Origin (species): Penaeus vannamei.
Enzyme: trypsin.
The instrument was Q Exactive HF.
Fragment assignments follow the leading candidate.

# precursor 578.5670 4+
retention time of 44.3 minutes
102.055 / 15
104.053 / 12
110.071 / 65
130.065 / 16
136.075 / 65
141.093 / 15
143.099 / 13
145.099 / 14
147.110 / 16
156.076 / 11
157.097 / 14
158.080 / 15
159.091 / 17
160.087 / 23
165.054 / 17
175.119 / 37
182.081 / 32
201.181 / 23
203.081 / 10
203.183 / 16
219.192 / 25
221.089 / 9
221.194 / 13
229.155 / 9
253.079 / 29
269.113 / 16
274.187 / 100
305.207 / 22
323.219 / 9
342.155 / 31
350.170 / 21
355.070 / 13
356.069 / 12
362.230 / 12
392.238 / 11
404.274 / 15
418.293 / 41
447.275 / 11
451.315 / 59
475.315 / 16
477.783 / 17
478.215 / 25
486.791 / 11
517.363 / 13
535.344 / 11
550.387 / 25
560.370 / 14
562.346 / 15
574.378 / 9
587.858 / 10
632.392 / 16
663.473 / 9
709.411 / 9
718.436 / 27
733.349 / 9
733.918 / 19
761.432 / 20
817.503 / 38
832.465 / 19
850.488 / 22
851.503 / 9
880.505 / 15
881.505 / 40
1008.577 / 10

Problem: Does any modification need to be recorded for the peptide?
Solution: Yep: an iTRAQ 8-plex tag on the N-terminus and an iTRAQ 8-plex tag on K15.

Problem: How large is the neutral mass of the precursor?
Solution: 2310.239 Da. Working: subtract the proton mass 1.00728 from the m/z, then multiply by 4.

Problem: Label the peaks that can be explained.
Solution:
451.32: y1
550.39: y2
663.47: y3
418.29: b1
517.36: b2
632.39: b3
761.43: b4
832.47: b5
102.06: Imm-E
104.05: Imm-M

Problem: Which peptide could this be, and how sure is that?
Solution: [+304.2054]-LVDEAMAQNNEELVK[+304.2054] [very high, 99%]